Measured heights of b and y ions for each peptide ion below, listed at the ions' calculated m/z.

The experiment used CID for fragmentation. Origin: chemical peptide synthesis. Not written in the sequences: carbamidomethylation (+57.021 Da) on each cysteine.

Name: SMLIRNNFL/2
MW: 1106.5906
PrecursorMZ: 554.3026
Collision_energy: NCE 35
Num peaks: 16
219.080 12 b2
279.170 10 y2
332.164 13 b3
358.200 1 b6++
415.221 4 b7++
445.248 27 b4
488.755 100 b8++
507.256 6 y4
510.787 7 y8++
601.349 11 b5
663.357 20 y5
715.392 3 b6
776.441 17 y6
829.435 13 b7
889.525 20 y7
976.503 8 b8

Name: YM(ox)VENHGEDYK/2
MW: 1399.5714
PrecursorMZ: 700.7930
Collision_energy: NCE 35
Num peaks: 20
310.176 56 y2
311.106 23 b2
410.174 5 b3
425.203 6 y3
539.217 4 b4
545.744 10 y9++
554.246 3 y4
611.267 15 y5
619.261 9 y10++
653.260 3 b5
748.326 12 y6
790.319 8 b6
847.340 2 b7
862.369 18 y7
976.383 9 b8
991.412 18 y8
1090.480 33 y9
1091.410 100 b9
1237.515 1 y10
1254.473 8 b10

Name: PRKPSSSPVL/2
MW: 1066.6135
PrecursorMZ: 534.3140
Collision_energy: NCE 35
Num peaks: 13
254.161 5 b2
283.674 1 b5++
328.223 10 y3
370.706 3 b7++
382.256 7 b3
415.255 2 y4
419.233 8 b8++
468.767 100 b9++
502.287 1 y5
653.373 2 b6
686.372 3 y7
740.405 13 b7
814.467 2 y8

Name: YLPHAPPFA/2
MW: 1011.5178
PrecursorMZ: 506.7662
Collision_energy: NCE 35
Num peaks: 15
237.123 2 y2
277.155 29 b2
334.176 5 y3
340.182 2 b6++
368.692 6 y7++
388.708 11 b7++
425.235 3 y8++
431.229 20 y4
462.242 74 b8++
582.303 14 b5
639.325 1 y6
679.356 6 b6
736.378 100 y7
776.409 3 b7
923.477 4 b8

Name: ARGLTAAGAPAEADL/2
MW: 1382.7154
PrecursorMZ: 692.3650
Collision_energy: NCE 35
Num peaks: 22
247.129 2 y2
318.166 2 y3
398.251 3 b4
447.209 2 y4
499.299 5 b5
533.786 14 b12++
569.304 13 b13++
570.336 10 b6
615.298 74 y6
626.818 43 b14++
641.373 20 b7
698.394 5 b8
743.357 11 y8
769.432 100 b9
814.394 8 y9
866.484 1 b10
885.431 4 y10
937.521 9 b11
986.479 3 y11
1066.564 12 b12
1137.601 5 b13
1156.584 1 y13

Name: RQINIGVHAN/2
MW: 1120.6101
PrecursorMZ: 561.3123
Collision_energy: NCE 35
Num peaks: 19
204.098 1 y2
285.167 1 b2
305.669 2 y6++
341.157 14 y3
341.703 2 b6++
391.238 2 b7++
440.225 3 y4
459.767 100 b8++
483.262 4 y9++
495.286 95 b9++
497.247 12 y5
512.294 5 b4
610.331 2 y6
625.378 12 b5
682.399 5 b6
724.374 1 y7
781.468 57 b7
918.527 7 b8
989.564 5 b9